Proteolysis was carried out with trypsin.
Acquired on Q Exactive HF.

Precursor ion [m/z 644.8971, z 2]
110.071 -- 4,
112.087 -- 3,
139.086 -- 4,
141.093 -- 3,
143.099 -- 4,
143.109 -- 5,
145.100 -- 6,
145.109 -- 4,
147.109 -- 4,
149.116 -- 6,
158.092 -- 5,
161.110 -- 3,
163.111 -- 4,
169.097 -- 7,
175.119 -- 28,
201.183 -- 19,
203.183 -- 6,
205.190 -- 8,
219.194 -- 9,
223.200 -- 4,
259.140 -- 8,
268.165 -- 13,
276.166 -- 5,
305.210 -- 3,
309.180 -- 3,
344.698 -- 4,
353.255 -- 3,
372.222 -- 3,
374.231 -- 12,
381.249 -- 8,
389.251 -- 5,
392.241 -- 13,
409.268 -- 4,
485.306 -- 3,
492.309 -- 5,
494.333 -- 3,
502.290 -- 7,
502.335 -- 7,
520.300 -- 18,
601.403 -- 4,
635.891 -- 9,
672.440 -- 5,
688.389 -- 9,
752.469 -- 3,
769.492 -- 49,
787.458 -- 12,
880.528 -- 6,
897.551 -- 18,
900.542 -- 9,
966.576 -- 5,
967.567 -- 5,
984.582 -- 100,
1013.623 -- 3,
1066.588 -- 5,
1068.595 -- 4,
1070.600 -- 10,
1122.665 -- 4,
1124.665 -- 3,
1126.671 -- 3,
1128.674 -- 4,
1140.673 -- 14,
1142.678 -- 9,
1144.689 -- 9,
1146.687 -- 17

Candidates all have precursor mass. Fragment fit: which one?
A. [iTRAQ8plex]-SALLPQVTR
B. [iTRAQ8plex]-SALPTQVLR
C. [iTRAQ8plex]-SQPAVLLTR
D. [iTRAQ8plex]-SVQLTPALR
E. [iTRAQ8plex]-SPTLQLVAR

Answer: C ([iTRAQ8plex]-SQPAVLLTR). In terms of matched b and y ions, the counts are 5 for A, 3 for B, 14 for C, 3 for D and 3 for E.

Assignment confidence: 99%
What each peak is:
| m/z | ion |
|---|---|
| 175.12 | y1 |
| 276.17 | y2 |
| 389.25 | y3 |
| 502.34 | y4 |
| 601.40 | y5 |
| 672.44 | y6 |
| 769.49 | y7 |
| 897.55 | y8 |
| 392.24 | b1 |
| 520.30 | b2 |
| 688.39 | b4 |
| 787.46 | b5 |
| 900.54 | b6 |
| 1013.62 | b7 |
| 158.09 | y1-17 |
| 259.14 | y2-17 |
| 372.22 | y3-17 |
| 485.31 | y4-17 |
| 752.47 | y7-17 |
| 880.53 | y8-17 |
| 502.29 | b2-18 |
| 492.31 | a2 |
| 635.89 | parent-18(2+) |
| 169.10 | internal PA |
| 268.17 | internal PAV |
| 381.25 | internal PAVL |
| 494.33 | internal PAVLL |
| 112.09 | imm. R-17 |
| 305.21 | cleaved tag |